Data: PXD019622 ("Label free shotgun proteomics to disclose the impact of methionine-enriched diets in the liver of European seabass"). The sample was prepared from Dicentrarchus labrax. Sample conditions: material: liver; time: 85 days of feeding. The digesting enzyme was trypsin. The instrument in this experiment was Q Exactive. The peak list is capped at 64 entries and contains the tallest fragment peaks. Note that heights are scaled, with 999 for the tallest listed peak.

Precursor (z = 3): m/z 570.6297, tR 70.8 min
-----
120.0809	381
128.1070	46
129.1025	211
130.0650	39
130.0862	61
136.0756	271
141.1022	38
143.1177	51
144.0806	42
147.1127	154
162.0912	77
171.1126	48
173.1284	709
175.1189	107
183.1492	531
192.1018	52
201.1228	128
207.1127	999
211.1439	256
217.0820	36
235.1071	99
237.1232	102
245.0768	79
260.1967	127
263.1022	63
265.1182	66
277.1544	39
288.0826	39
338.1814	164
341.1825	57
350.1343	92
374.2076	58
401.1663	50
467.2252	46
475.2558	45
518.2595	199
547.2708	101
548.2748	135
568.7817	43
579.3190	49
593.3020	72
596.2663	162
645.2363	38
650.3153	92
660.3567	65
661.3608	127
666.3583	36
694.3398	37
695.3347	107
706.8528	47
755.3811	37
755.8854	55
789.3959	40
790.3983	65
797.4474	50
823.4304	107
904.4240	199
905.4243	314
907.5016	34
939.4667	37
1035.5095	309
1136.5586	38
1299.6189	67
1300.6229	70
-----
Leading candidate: SLPIYTPDKVEEYR - almost certain
Monoisotopic mass: 1708.8672 Da
Share of listed intensity explained: 36%
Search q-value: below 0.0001
From protein: Unconventional myosin-Ib (myo1b, A0A8C4HEV1)
Position in protein: 57-70
Protein's organism: Dicentrarchus labrax
Measured neutral mass: 1708.867 Da
Order not fixed by the main ion series: S1-L2, P7-D8
Matched peaks:
- imm Y, 136.0756
- a2, 173.1284
- y1, 175.1189
- b2, 201.1228
- y2, 338.1814
- internal-PDK, 341.1825
- internal-PIY, 374.2076
- y3, 467.2252
- internal-PIYT, 475.2558
- y8(2+), 518.2595
- y9(2+), 568.7817
- y4, 596.2663
- y10(2+), 650.3153
- y5, 695.3347
- y11(2+), 706.8528
- y12(2+), 755.3811
- y12(2+)+i, 755.8854
- y6, 823.4304
- y8, 1035.5095
- y9, 1136.5586
- y10, 1299.6189
- y10+i, 1300.6229